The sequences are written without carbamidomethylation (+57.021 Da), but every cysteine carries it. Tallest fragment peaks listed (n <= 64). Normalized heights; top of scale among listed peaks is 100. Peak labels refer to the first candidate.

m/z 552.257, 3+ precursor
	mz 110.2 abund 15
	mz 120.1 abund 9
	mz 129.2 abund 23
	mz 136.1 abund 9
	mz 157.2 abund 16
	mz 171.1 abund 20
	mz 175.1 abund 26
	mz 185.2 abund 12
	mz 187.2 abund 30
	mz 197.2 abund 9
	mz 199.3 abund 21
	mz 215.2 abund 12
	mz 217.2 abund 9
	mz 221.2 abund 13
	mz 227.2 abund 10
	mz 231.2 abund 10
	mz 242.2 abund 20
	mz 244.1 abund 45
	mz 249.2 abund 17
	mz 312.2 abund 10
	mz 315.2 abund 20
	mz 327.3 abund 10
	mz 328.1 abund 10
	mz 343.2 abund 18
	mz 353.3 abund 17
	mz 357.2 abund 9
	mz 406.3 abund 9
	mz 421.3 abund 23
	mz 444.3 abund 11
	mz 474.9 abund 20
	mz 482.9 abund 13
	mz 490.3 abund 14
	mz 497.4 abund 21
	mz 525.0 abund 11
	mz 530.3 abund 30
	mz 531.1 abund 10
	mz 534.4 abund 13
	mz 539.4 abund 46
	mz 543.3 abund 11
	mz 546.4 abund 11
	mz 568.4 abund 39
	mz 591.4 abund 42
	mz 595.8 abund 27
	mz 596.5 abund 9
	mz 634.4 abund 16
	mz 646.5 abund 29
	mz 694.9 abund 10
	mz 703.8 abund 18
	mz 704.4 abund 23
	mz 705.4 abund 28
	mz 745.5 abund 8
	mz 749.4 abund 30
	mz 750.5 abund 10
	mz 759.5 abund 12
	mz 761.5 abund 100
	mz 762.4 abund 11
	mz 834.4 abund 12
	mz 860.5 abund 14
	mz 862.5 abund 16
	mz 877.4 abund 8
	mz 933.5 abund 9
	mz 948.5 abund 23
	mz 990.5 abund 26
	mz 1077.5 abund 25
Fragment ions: 175.1 -> y1, 421.3 -> y3, 568.4 -> y4, 705.4 -> y5, 353.3 -> y5++, 834.4 -> y6, 948.5 -> y7, 474.9 -> y7++, 1077.5 -> y8, 539.4 -> y8++, 595.8 -> y9++, 646.5 -> y10++, 703.8 -> y11++, 249.2 -> b2, 530.3 -> y8-H2O++, 221.2 -> a2, 546.4 -> parent-H2O+++, 110.2 -> imm H, 120.1 -> imm F
Top candidate: M(ox)TDTIENEHFFVR (very strong, 99%)
Modified residues: oxidation on M1
Molecular formula: C72H107N19O24S
Explained intensity: 35%
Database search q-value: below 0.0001

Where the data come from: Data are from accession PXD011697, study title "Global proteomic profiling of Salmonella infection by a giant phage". Sample origin: Salmonella phage SPN3US. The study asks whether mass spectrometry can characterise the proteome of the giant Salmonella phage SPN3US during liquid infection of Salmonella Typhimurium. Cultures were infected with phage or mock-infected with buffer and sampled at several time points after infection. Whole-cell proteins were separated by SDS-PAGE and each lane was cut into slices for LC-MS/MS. Experimental condition: material: cells; medium: M9CA medium with glucose. Digestion: trypsin. Instrument = Orbitrap Fusion Lumos. Fragment m/z values are accurate only to about 0.5.